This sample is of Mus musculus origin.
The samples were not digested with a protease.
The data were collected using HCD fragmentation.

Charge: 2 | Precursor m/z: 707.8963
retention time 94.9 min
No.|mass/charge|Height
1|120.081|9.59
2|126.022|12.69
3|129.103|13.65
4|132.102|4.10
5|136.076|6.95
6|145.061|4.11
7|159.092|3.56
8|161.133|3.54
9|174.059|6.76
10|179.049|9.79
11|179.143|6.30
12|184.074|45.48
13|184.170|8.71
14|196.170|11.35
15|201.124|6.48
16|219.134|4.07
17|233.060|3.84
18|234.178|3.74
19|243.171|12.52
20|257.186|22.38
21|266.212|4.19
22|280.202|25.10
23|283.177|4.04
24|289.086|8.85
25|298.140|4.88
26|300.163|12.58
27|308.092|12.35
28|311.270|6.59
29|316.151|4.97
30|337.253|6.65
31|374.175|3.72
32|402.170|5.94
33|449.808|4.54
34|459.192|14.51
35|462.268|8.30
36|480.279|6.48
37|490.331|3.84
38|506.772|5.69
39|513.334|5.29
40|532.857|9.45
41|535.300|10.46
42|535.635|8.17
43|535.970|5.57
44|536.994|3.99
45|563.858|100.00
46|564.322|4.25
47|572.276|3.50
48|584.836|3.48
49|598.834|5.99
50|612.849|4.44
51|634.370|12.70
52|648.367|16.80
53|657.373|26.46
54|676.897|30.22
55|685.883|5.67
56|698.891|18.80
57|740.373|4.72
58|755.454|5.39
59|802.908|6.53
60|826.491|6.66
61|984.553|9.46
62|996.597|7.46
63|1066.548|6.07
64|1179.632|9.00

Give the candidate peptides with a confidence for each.
[Acetyl]-MDLGLAGRRALVT (0.99)

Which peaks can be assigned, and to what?
- 563.858: y11++
- 698.891: p-H2O++
- 648.367: b12++
- 459.192: b4
- 1179.632: b11-NH3
- 289.086: b2
- 996.597: y10-NH3
- 174.059: b1
- 826.491: y8-NH3
- 201.124: y2-H2O
- 1066.548: b10-NH3
- 598.834: b11++
- 402.170: b3
- 506.772: b9++
- 755.454: y7-NH3
- 219.134: y2
- 374.175: a3
- 572.276: b5

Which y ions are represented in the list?
y2 and y11.